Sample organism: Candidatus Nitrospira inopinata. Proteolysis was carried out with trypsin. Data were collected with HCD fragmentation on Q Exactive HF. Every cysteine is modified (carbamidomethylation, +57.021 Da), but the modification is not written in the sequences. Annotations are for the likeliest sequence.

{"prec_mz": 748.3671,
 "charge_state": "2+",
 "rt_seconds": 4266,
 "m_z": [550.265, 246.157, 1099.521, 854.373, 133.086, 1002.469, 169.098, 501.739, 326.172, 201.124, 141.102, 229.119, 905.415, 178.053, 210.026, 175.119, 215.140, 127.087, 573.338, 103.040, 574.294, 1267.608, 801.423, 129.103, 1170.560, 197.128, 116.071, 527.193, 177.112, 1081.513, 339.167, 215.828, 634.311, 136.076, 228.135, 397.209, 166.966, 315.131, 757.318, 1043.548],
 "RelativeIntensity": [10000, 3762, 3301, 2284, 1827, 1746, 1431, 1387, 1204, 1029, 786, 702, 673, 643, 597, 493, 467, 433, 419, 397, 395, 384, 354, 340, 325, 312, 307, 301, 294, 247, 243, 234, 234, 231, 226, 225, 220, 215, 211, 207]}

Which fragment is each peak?
175.119 -> y1 +R, 246.157 -> y2 +A, 573.338 -> y5 +VID, 905.415 -> y8 +GCD, 1002.469 -> y9 +P, 501.739 -> y9(2+), 1099.521 -> y10 +P, 550.265 -> y10(2+), 1170.560 -> y11 +A, 1267.608 -> y12 +P, 634.311 -> y12(2+), 229.119 -> b2 +DL, 326.172 -> b3 +P, 397.209 -> b4 +A, 1081.513 -> y10-H2O, 201.124 -> a2, 141.102 -> int. PA-CO, 169.098 -> int. PA, 527.193 -> int. PPGCD

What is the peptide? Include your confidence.
* DLPAPPGCDVIDAR - 0.99

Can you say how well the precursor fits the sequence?
Calc. m/z 748.3641, error +4.0 ppm.

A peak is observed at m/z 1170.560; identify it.
The annotation at m/z 1170.560 is y11, which stands for the last 11 residues (APPGCDVIDAR), charge 1+.

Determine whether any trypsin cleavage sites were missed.
Missed cleavages: none.